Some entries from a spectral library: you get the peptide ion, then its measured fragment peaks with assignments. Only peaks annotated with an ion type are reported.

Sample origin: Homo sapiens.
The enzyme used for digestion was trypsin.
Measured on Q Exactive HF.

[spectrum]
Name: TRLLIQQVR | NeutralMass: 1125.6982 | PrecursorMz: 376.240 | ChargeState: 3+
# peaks
158.093 : 135 (y1-NH3)
175.119 : 417 (y1)
241.130 : 116 (b2-NH3)
257.160 : 81 (y2-NH3)
258.157 : 196 (b2)
274.188 : 147 (y2)
343.246 : 87 (a3)
371.241 : 351 (b3)
385.219 : 77 (y3-NH3)
402.247 : 353 (y3)
456.330 : 354 (a4)
484.325 : 999 (b4)
512.293 : 68 (y4-H2O)
513.278 : 467 (y4-NH3)
530.305 : 533 (y4)
569.413 : 158 (a5)
597.409 : 214 (b5)
643.394 : 65 (y5)
Confidence: 0.99